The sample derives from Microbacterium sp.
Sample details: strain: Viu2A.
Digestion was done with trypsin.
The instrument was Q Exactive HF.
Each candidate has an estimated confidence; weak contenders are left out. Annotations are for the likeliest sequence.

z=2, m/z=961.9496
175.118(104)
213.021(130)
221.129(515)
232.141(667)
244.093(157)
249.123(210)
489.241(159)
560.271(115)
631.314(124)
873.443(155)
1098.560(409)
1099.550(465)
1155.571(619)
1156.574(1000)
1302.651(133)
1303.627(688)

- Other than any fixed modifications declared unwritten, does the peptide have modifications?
  Modifications to report: none.

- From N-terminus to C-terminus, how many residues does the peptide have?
  It contains 18 residues.

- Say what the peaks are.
  175.118 y1; 232.141 y2; 489.241 y5; 560.271 y6; 631.314 y7; 873.443 y9; 1098.560 y11; 1155.571 y12; 1302.651 y13; 249.123 b2; 221.129 a2; 244.093 internal-DQ

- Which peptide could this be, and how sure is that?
  1) TFEDQFGPQLEAAAADGR - almost certain

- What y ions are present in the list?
  y1, y2, y5, y6, y7, y9, y11, y12 and y13.

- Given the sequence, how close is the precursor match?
  The error is +2.1 ppm, given a calculated m/z of 961.9476.

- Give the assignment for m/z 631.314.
  m/z 631.314 = y7; the last 7 residues (AAAADGR), charge 1+.

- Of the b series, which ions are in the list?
  b2.